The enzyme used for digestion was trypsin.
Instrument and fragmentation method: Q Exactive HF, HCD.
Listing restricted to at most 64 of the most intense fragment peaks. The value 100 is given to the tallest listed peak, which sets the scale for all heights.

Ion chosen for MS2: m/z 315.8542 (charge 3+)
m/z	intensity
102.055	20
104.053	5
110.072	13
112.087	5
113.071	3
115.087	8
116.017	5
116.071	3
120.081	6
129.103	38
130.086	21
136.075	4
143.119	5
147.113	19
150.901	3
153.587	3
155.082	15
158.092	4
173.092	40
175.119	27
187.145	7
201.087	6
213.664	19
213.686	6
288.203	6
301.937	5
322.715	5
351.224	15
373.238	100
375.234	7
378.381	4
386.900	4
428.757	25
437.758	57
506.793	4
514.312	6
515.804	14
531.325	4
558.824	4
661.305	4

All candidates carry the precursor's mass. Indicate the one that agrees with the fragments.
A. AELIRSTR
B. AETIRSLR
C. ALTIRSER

Selected: B, AETIRSLR.

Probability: 99%
Peak annotations: imm E = 102.055, imm R-NH3 = 112.087, y1-NH3+ = 158.092, a2+ = 173.092, y1+ = 175.119, b2+ = 201.087, y2+ = 288.203, y5++ = 322.715, y6++ = 373.238, y3+ = 375.234, y7-H2O++ = 428.757, y7++ = 437.758, y4-NH3+ = 514.312